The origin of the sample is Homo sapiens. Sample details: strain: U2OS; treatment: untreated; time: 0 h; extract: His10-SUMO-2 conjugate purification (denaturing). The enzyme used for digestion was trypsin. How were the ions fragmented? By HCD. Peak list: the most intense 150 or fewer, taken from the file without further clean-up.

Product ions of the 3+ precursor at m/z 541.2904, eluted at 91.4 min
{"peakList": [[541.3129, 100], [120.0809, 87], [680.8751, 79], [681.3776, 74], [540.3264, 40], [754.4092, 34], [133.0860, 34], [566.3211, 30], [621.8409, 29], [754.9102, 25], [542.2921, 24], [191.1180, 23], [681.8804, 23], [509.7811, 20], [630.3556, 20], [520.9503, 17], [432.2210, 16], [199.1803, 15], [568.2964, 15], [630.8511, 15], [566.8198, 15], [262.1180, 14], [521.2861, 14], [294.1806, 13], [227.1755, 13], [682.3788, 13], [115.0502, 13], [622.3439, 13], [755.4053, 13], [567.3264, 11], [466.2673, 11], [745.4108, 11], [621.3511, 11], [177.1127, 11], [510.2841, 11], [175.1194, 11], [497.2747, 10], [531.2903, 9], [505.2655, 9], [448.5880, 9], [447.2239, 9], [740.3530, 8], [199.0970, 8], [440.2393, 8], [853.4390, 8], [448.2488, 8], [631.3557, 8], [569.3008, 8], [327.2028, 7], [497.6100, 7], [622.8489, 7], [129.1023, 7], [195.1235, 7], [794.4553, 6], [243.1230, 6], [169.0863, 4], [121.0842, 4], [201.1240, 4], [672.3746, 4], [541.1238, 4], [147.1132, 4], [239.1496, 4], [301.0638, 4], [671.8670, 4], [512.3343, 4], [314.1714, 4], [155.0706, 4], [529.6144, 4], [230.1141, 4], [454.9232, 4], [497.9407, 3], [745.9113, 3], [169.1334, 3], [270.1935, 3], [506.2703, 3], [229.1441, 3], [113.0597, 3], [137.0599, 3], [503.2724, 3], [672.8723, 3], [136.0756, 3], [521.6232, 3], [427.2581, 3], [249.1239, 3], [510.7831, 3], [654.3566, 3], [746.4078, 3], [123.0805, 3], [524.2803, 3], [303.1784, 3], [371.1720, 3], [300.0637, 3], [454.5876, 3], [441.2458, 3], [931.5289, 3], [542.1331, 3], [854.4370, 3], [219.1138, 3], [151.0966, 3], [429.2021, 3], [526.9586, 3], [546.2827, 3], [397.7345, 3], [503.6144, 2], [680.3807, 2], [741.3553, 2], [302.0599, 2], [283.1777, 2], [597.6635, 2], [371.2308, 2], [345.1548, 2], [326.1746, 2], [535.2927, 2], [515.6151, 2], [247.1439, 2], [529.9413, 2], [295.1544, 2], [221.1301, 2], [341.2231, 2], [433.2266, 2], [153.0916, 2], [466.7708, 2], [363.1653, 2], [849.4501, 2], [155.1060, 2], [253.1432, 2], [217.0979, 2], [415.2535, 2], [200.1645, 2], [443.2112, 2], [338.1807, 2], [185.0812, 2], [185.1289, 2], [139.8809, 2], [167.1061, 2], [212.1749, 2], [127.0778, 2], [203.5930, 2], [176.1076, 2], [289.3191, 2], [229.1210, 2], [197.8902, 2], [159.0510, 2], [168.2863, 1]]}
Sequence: (carb)-AFTQLSHLIQHQR 99%
PTMs: carbamylation on the N-terminus
Molecular formula: C71H112N24O20
Mass error: +0.6 ppm
Share of listed intensity explained: 54%
Protein: Zinc finger protein 250 (ZNF250, P15622)
Location: 291-303
Protein's organism: Homo sapiens
Stretches of unproven order: none
Assigned peaks: 115.0502: b1, 120.0809: immonium F, 121.0842: immonium F isotope, 175.1194: y1, 199.1803: int(LI-CO), 201.1240: int(LS), 221.1301: int(FT-CO), 227.1755: int(LI), 230.1141: int(TQ), 249.1239: int(FT), 262.1180: b2, 303.1784: y2, 338.1807: int(LSH), 345.1548: b3-H2O, 363.1653: b3, 397.7345: y6++, 440.2393: y3, 441.2458: y3 isotope, 466.2673: y7++, 466.7708: y7++ isotope, 503.2724: y12+++, 509.7811: y8++, 510.2841: y8++ isotope, 510.7831: y8++ 2nd isotope, 535.2927: prec-H2O+++, 566.3211: y9++, 566.8198: y9++ isotope, 567.3264: y9++ 2nd isotope, 568.2964: y4, 569.3008: y4 isotope, 621.3511: y10-H2O++, 621.8409: y10-NH3++, 622.3439: y10-NH3++ isotope, 622.8489: y10-NH3++ 2nd isotope, 630.3556: y10++, 671.8670: y11-H2O++, 672.3746: y11-NH3++, 672.8723: y11-NH3++ isotope, 680.8751: y11++, 681.3776: y11++ isotope, 681.8804: y11++ 2nd isotope, 682.3788: y11++ 3rd isotope, 745.4108: y12-H2O++, 745.9113: y12-H2O++ isotope, 746.4078: y12-H2O++ 2nd isotope, 754.4092: y12++, 754.9102: y12++ isotope, 755.4053: y12++ 2nd isotope, 794.4553: y6, 931.5289: y7